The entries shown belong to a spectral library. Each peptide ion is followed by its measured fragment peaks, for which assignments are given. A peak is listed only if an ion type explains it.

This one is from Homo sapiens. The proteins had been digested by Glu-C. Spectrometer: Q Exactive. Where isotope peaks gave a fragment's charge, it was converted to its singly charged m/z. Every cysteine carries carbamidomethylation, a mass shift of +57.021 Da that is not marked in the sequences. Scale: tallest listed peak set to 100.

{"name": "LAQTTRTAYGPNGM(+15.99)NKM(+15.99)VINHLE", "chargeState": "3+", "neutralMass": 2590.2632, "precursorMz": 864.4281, "peaks": [[185.128,9,"b2"],[261.145,12,"y2"],[398.203,20,"y3"],[512.246,15,"y4"],[625.333,6,"y5"],[671.384,7,"b6"],[807.434,7,"y7-CH4SO"],[871.437,8,"y7"],[978.541,7,"a9"],[1006.530,46,"b9"],[1063.553,33,"b10"],[1089.037,10,"b20-NH3++"],[1274.647,13,"b12"],[1331.669,11,"b13"],[1902.951,17,"b18-CH4SO"],[1966.952,12,"b18"],[2130.076,59,"b20-CH4SO"],[2194.073,57,"b20"],[2267.133,55,"b21-CH4SO"],[2303.139,36,"a21"],[2331.135,39,"b21"],[2380.224,11,"b22-CH4SO"],[2416.217,17,"a22"],[2444.213,7,"b22"],[2591.275,100,"prec"]]}
Match confidence: near certain

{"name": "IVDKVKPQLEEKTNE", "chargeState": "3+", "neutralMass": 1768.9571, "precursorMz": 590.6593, "peaks": [[130.050,3,"y1-H2O"],[148.060,14,"y1"],[185.165,61,"a2"],[213.160,15,"b2"],[216.097,3,"int. TN"],[226.118,8,"int. PQ"],[226.154,3,"int. KP"],[228.170,7,"int. KV"],[244.129,13,"int. DK"],[262.104,5,"y2"],[343.197,11,"int. VDK"],[363.151,2,"y3"],[442.264,5,"int. VDKV"],[471.294,5,"int. DKVK"],[481.597,3,"y12+++"],[519.941,6,"y13+++"],[544.265,6,"y9++"],[620.286,5,"y5"],[749.325,5,"y6"],[770.405,5,"y13-H2O++"],[862.414,5,"y7"],[1087.524,34,"y9"],[1314.687,10,"y11"],[1442.781,26,"y12"],[1540.785,15,"y13-NH3"],[1557.808,92,"y13"],[1638.859,8,"y14-H2O"],[1656.878,48,"y14"],[1769.958,100,"prec"]]}
Match confidence: near certain

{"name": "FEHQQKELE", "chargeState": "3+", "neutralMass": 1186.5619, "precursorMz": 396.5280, "peaks": [[84.045,27,"imm E-H2O"],[84.081,13,"imm K-NH3"],[86.097,26,"imm L/I"],[101.071,4,"imm Q"],[102.055,19,"imm E"],[110.072,14,"imm H"],[120.081,100,"imm F"],[130.050,23,"y1-H2O"],[148.060,25,"y1"],[239.114,2,"int. EH-CO"],[243.133,2,"y2-H2O"],[249.098,11,"int. EH-H2O"],[249.123,5,"a2"],[261.144,4,"y2"],[266.124,4,"int. HQ"],[267.109,9,"int. EH"],[277.118,2,"b2"],[391.185,2,"b6-NH3++"],[394.182,1,"int. HQQ"],[414.177,5,"b3"],[455.214,2,"b7-H2O++"],[455.709,2,"b7-NH3++"],[518.282,3,"y4"],[542.235,3,"b4"],[670.295,3,"b5"],[798.389,2,"b6"],[893.449,3,"y7-H2O"],[911.461,4,"y7"],[927.431,5,"b7"],[1022.485,3,"y8-H2O"]]}
Match confidence: near certain